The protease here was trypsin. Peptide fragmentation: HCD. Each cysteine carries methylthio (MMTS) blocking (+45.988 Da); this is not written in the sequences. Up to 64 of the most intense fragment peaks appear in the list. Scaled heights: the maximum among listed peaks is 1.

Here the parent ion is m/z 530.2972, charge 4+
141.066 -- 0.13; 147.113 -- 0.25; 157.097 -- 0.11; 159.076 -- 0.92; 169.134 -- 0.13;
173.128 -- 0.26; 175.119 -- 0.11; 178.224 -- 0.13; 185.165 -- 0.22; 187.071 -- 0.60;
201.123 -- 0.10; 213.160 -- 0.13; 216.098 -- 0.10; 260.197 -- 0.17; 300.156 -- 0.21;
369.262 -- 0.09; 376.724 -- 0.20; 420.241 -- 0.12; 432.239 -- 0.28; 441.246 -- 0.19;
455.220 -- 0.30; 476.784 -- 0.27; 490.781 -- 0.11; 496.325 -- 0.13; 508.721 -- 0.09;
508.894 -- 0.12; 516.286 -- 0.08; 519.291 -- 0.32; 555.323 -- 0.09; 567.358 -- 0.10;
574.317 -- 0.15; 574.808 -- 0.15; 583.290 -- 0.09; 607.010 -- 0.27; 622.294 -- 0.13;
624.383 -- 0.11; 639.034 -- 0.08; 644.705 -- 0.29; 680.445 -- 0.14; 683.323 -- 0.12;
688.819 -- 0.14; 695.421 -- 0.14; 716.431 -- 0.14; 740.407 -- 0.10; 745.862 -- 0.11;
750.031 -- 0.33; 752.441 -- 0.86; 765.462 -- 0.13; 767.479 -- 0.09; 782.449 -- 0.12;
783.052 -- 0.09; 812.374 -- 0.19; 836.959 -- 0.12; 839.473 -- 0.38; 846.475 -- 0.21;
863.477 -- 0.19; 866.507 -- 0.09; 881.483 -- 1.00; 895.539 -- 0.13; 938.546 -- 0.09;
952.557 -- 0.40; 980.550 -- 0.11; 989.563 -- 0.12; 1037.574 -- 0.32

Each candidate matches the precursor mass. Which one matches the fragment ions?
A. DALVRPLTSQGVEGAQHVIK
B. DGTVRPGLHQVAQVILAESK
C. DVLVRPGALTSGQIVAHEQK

A. Match counts for b and y ions: 20 for A, 1 for B and 4 for C.

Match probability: 99%
Fragment assignments: 147.113 (y1); 157.097 (internal GV); 159.076 (a2); 185.165 (internal LV-28); 187.071 (b2); 213.160 (internal LV); 216.098 (internal SQ); 260.197 (y2); 300.156 (b3); 369.262 (internal LVR); 376.724 (y7^2); 432.239 (y8-18^2); 441.246 (y8^2); 490.781 (y9^2); 496.325 (y4); 519.291 (y10^2); 555.323 (b5); 574.317 (y11-18^2); 574.808 (y11-17^2); 607.010 (y17^3); 624.383 (y5); 644.705 (y18^3); 695.421 (y6); 752.441 (y7); 765.462 (b7); 863.477 (y8-18); 866.507 (b8); 881.483 (y8); 980.550 (y9); 1037.574 (y10)